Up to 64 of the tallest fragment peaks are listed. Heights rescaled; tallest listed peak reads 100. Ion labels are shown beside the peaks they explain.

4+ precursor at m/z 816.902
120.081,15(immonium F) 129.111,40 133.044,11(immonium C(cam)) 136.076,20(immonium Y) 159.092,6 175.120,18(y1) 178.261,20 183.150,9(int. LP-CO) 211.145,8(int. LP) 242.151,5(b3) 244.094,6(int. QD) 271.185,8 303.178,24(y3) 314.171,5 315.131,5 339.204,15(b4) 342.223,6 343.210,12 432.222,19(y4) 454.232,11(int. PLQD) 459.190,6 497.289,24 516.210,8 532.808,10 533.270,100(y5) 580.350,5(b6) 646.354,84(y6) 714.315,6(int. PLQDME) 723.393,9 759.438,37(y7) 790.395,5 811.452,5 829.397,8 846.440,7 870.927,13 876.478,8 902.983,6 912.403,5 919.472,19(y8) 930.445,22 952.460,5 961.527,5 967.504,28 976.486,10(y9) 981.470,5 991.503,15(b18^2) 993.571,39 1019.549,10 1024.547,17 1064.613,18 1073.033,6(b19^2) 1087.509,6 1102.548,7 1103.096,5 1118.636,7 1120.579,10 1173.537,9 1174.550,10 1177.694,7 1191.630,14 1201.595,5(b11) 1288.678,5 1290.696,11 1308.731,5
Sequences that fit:
1. AGLPLQDMEFVQFHPTGIYGSGC[Carbamidomethyl]LITEGAR (90%)
Molecular formula: C145H222N38O44S2
Calculated mass: 3263.5744 Da
Intensity explained: 49%
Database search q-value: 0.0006
Protein: Succinate dehydrogenase flavoprotein subunit (sdhA, Q2K3E5)
Protein positions: 243-272
Observed mass: 3263.579 Da

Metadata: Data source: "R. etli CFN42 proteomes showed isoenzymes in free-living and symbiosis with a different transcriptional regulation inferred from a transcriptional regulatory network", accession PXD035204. Source species: Rhizobium etli CFN 42. Conditions of this sample: strain: CFN42; material: free-living cells; setting: free-living culture; time: 6 h growth; medium: minimal medium with ammonium chloride and succinate. The protein sample was treated with trypsin for digestion. Acquisition details: instrument LTQ, fragmentation HCD.